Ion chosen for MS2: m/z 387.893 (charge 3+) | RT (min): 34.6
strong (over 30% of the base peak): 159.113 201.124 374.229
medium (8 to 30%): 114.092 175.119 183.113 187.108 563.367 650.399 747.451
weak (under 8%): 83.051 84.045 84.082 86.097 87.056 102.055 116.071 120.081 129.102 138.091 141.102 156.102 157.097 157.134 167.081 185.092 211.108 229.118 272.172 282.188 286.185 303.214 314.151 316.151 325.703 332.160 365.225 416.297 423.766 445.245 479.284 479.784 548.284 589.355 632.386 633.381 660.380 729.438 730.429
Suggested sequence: SVEVPSFLKR
Conf.: 99%
PTMs: none | Chemical formula: C53H88N14O15 | Calculated monoisotopic mass: 1160.6554 Da | Neutral mass: 1160.657 Da
Explained peaks: immonium E-H2O = 84.045, immonium K-NH3 = 84.082, immonium L/I = 86.097, immonium E = 102.055, immonium F = 120.081, internal PS-CO = 157.097, a2 = 159.113, internal PS-H2O = 167.081, y1 = 175.119, internal PS = 185.092, b2 = 187.108, internal VE-CO = 201.124, internal VE-H2O = 211.108, internal VE = 229.118, y4++ = 282.188, y2-NH3 = 286.185, y2 = 303.214, internal PSF-H2O = 314.151, b3 = 316.151, y5++ = 325.703, internal PSF = 332.160, y6-H2O++ = 365.225, y6++ = 374.229, y3 = 416.297, y7++ = 423.766, internal PSFL = 445.245, y8-H2O++ = 479.284, y8-H2O++ M+1 = 479.784, y4 = 563.367, y5-H2O = 632.386, y5 = 650.399, y6-H2O = 729.438, y6-NH3 = 730.429, y6 = 747.451

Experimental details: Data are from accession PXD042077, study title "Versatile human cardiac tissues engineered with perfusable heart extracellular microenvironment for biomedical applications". The sample is from Sus scrofa domesticus. The sample: material: decellularized heart extracellular matrix hydrogel. For digestion, trypsin was used. Instrument: Q Exactive HF, HCD.